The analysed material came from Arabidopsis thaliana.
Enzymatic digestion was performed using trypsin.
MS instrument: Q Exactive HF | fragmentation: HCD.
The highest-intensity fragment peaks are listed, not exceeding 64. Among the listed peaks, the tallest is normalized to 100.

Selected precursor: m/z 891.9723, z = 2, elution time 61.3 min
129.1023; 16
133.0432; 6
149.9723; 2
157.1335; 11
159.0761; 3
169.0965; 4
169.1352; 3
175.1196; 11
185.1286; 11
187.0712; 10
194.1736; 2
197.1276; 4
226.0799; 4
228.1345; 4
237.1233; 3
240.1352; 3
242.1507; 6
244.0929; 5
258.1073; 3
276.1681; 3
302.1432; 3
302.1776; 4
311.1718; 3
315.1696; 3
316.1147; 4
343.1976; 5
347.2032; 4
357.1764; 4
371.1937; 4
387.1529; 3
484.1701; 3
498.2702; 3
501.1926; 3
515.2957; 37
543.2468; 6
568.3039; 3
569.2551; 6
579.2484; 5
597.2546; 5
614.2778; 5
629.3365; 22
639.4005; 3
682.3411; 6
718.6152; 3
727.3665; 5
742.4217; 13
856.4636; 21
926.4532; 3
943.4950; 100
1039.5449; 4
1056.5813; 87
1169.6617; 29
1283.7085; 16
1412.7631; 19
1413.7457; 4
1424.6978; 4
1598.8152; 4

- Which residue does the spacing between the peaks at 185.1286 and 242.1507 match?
  With a residue mass of 57.0215, glycine (G) matches the gap of 57.0221.

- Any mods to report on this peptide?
  None.

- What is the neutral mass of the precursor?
  1781.930 Da, i.e. (m/z − 1.00728) × 2.

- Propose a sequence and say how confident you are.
  LAGEENLLSNLNPAATR (secure, 99%)

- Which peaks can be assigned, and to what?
  157.1335 = a2, 159.0761 = int(GE-CO), 169.0965 = int(PA), 175.1196 = y1, 185.1286 = b2, 187.0712 = int(GE), 228.1345 = int(NL), 240.1352 = int(PAA), 242.1507 = b3, 244.0929 = int(EN), 258.1073 = int(AGE), 276.1681 = y2, 315.1696 = int(LSN), 316.1147 = int(GEE), 343.1976 = a4, 347.2032 = y3, 357.1764 = int(ENL), 371.1937 = b4, 387.1529 = int(AGEE), 498.2702 = y5-NH3, 515.2957 = y5, 597.2546 = b6-NH3, 614.2778 = b6, 629.3365 = y6, 727.3665 = b7, 742.4217 = y7, 856.4636 = y8, 943.4950 = y9, 1039.5449 = y10-NH3, 1056.5813 = y10, 1169.6617 = y11, 1283.7085 = y12, 1412.7631 = y13, 1598.8152 = y15

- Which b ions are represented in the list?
  b2, b3, b4, b6 and b7.

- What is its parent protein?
  Vicilin-like seed storage protein At3g22640 (PAP85, Q9LUJ7), residues 421 to 437; number of other genes with the same peptide: 2.

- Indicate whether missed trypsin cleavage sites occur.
  There are none.

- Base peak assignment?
  That's y9 at m/z 943.4950, in other words the last 9 residues (SNLNPAATR), charge 1+.